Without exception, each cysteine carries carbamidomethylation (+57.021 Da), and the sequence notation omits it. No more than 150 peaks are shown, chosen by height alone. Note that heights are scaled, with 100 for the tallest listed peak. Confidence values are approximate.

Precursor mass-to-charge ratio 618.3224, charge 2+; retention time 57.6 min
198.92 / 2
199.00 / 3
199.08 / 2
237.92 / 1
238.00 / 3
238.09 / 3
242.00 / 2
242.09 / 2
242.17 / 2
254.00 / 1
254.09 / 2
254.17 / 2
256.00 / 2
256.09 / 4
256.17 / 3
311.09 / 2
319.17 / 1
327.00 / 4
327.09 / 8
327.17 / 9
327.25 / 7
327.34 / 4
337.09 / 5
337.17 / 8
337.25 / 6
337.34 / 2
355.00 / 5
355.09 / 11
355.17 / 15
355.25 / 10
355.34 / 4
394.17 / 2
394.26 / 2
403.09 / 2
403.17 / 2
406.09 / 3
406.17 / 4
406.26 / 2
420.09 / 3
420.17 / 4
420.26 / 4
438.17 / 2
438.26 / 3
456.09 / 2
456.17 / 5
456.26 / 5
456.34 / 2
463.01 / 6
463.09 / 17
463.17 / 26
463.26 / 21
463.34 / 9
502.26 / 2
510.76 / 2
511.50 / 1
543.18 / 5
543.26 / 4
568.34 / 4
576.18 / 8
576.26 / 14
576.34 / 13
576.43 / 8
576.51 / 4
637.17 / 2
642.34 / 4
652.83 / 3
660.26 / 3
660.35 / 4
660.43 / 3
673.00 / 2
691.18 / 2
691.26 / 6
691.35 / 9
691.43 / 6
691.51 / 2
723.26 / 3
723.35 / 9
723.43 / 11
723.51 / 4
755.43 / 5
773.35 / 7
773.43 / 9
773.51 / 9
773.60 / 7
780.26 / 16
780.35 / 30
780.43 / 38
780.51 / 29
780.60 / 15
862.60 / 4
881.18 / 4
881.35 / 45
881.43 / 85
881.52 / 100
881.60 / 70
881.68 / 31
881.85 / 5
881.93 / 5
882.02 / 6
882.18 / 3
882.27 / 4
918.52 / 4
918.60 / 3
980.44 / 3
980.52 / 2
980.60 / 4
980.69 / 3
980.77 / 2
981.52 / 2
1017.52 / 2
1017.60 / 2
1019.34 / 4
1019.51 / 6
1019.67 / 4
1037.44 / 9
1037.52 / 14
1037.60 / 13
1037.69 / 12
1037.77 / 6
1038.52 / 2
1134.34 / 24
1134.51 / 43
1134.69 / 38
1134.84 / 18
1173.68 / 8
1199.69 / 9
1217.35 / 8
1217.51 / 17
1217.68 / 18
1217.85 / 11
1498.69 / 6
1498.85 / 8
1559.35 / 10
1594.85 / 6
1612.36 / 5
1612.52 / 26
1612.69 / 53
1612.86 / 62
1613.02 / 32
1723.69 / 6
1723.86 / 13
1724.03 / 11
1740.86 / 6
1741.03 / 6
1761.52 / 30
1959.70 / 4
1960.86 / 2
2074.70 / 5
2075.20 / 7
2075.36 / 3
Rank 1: TPGVTGFIGSSGR
Confidence: 0.99
Modified residues: none
Monoisotopic mass: 1234.6306 Da
Matched intensity: 22%
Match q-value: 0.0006
Precursor neutral mass: 1234.630 Da
Specificity: one end was not made by the enzyme
Order not fixed by the main ion series: S11-R13
Peak assignments: 319.17 (y3), 406.17 (y4), 463.17 (y5), 576.26 (y6), 723.43 (y7), 780.43 (y8), 881.52 (y9), 980.60 (y10), 1037.52 (y11), 1134.51 (y12), 199.00 (b2), 256.09 (b3), 355.17 (b4), 456.26 (b5), 660.35 (b7), 773.51 (b8), 1019.51 (y11-H2O), 238.00 (b3-H2O), 337.17 (b4-H2O), 438.26 (b5-H2O), 642.34 (b7-H2O), 755.43 (b8-H2O), 327.17 (a4)

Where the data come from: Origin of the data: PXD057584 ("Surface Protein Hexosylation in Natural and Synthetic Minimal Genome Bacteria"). The study's record names Mycoplasmoides genitalium G37 and Mycoplasma mycoides subsp. capri str. GM12. Conditions of this sample: strain: JCVI-Syn3A; material: membrane-enriched cell fraction; genotype: synthetic minimal genome; medium: SP4 medium with 3 mg/mL maltose; time: stationary phase; extract: trypsin/Lys-C digest, C18 cleanup. Peptides were produced with trypsin as the protease. MS/MS acquired on LTQ Orbitrap Velos Pro. Expect fragment mass errors of up to 0.5 m/z.